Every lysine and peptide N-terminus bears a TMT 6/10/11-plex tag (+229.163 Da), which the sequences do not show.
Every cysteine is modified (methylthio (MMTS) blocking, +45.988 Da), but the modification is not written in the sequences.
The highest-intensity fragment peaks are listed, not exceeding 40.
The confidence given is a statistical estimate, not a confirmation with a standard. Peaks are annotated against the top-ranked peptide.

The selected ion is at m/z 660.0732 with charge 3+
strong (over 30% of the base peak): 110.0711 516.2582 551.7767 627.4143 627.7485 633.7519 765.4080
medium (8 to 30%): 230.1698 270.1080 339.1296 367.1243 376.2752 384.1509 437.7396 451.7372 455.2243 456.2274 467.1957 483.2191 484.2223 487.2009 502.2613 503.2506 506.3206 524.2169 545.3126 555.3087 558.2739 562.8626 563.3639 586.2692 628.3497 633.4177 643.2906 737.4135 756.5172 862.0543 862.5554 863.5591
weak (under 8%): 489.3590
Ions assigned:
| m/z | ion |
|---|---|
| 376.2752 | y1 |
| 489.3590 | y2 |
| 756.5172 | y5 |
| 555.3087 | b6++ |
| 506.3206 | b6-H3PO4++ |
| 562.8626 | b7-H3PO4++ |
| 627.4143 | parent-H3PO4+++ |
| 230.1698 | tag ion |
| 563.3639 | b7-H3PO4++ 13C |
Candidate: AGS(ph)QVKIPAVIK
Assignment confidence: 90%
Molecular formula: C79[13C]12H160N18[15N]3O24P
Precursor mass error: -0.9 ppm
Intensity explained: 18%
Protein match: Titin (Ttn, A2ASS6)
Position in protein: 17613-17624
Species: Mus musculus
Neutral mass: 1977.198 Da
Order taken from the database: A1-K6, P8-V10

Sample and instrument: Sample species: Mus musculus. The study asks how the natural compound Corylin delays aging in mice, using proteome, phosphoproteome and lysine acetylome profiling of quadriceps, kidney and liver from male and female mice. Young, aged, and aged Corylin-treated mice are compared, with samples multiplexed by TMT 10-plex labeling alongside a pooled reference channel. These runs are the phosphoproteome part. Sample conditions: strain: C57BL/6J; material: quadriceps muscle; extract: TiO2 phosphopeptide enrichment (acetyl-lysine flow-through); sex: female; mixed groups: young, aged, aged + Corylin, pooled reference. The protein sample was treated with trypsin for digestion. Data were collected on Orbitrap Fusion Lumos.